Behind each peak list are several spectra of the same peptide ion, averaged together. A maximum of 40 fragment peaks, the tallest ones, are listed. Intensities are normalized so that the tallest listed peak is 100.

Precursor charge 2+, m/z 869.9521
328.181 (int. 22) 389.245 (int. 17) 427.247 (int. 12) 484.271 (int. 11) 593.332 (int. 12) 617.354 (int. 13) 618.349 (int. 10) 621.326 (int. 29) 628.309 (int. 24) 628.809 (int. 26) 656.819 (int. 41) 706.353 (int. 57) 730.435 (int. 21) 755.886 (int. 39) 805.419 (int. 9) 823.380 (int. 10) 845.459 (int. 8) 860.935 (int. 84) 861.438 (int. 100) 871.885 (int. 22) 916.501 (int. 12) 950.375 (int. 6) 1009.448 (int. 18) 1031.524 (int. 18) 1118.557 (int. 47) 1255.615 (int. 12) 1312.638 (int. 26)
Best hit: EVVVGHSDADILDTLR
Match confidence: 0.99
Mods: none | Formula: C74H123N21O27 | Calculated monoisotopic mass: 1737.8897 Da | Bond coverage: 12 of 15 | Residues the ladder does not order: L12-D13, T14-R16
Annotated peaks:
328.18 b3
389.25 y3
427.25 b4
484.27 b5
593.33 a6
617.35 y5
618.35 y5 isotope
621.33 b6
628.31 y11++
628.81 y11++ isotope
656.82 y12++
706.35 y13++
730.44 y6
755.89 y14++
805.42 y15++
823.38 b8
845.46 y7
860.94 precursor-H2O++
861.44 precursor-NH3++
916.50 y8
1009.45 b10
1031.52 y9
1118.56 y10
1255.62 y11
1312.64 y12

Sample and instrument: Source organism: Zea mays. The peptide ions were fragmented by CID.